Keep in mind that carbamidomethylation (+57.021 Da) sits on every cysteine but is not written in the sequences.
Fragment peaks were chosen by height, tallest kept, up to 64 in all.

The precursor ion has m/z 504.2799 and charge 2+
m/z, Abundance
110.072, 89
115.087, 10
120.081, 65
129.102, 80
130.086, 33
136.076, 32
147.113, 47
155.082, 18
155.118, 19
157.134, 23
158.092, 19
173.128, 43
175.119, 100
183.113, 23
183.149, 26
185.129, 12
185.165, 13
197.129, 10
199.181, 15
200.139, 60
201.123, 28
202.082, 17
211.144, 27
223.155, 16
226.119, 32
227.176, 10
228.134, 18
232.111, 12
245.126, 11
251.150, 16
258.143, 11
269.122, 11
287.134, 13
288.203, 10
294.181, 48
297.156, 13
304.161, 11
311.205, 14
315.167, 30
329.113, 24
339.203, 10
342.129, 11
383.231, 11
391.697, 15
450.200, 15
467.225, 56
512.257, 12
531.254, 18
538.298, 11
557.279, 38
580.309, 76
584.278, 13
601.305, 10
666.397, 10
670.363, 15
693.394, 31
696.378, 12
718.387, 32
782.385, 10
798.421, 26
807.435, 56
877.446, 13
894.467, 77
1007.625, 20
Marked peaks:
175.119 y1
894.467 y7
580.309 y4
467.225 y3
807.435 y6
173.128 a2
136.076 Y immonium
693.394 y5
315.167 b3
201.123 b2
183.113 b2-H2O
158.092 y1-NH3
450.200 y3-NH3
287.134 y2-NH3
297.156 b3-H2O
877.446 y7-NH3
304.161 y2
ID: LSNLLYER [99%]
Modified residues: none
Precursor error: +0.5 ppm
Termini: one end was not made by the enzyme

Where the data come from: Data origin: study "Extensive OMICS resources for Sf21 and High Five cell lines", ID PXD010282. Species listed for the study: Spodoptera frugiperda and Trichoplusia ni. The digestion used trypsin. Fragment peaks have been charge-reduced to 1+ wherever their charge could be determined.